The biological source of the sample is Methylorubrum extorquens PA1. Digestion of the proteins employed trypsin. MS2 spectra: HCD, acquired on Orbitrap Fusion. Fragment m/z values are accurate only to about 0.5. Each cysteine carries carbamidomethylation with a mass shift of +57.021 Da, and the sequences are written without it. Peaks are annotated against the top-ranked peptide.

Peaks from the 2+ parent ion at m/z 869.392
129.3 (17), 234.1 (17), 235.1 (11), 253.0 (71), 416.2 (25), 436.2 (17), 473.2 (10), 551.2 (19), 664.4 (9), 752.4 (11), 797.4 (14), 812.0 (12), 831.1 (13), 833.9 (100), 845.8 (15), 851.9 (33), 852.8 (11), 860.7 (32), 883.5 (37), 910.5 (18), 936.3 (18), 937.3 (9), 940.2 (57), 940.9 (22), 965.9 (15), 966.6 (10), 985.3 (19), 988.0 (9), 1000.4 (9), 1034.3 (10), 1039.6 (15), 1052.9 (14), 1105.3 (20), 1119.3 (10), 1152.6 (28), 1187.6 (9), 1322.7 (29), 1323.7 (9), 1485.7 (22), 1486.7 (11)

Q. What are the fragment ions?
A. {"y2 +SK": 234.1, "y4 +SD": 436.2, "y5 +D": 551.2, "y6 +I": 664.4, "y10": 1152.6, "y12 +GL": 1322.7, "y13 +Y": 1485.7, "y14^2+ +H": 812.0, "b2 +DH": 253.0, "b3 +Y": 416.2, "b4 +G": 473.2, "b10": 1187.6, "b7-18": 797.4, "precursor-18^2+": 860.7, "y12 M+1": 1323.7}

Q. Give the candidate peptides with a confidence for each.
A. DHYGLTQCVIDSDSK
Confidence: 99%

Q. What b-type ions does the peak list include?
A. b2, b3, b4 and b10.

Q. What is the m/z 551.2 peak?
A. The ion at m/z 551.2 is y5, corresponding to the last 5 residues (DSDSK), charge 1+.

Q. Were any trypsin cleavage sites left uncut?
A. Zero.